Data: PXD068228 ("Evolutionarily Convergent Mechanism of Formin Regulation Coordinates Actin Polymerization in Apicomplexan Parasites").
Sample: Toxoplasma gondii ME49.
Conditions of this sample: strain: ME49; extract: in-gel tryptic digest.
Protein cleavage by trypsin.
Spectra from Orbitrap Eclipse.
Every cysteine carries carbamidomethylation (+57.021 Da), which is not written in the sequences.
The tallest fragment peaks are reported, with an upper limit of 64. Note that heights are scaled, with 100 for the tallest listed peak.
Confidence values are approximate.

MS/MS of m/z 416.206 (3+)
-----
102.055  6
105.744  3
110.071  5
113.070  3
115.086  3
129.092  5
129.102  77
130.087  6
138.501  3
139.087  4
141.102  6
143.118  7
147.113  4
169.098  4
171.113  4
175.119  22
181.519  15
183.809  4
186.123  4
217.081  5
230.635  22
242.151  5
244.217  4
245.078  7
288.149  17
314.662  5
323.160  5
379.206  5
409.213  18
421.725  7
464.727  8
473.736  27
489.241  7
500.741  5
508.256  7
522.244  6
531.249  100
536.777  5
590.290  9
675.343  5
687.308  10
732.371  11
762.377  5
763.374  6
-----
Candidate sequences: {"GKDELEDRER": 0.99}
Chemical formula: C49H83N17O21 | Intensity explained: 52% | Bond coverage: 6 of 9 | From protein: RNA recognition motif-containing protein (TGME49_209850, S8GUL9) | Taxon: Toxoplasma gondii | Order not fixed by the main ion series: G1-K2, L5-E6, R8-E9
Identified fragments: 531.249 y8(2+) | 473.736 y7(2+) | 175.119 y1 | 230.635 y3(2+) | 409.213 y6(2+) | 288.149 y4(2+) | 687.308 y5-NH3 | 464.727 y7-H2O(2+) | 245.078 int. DE | 522.244 y8-H2O(2+) | 102.055 imm. E | 217.081 int. DE-CO | 186.123 b2 | 169.098 b2-NH3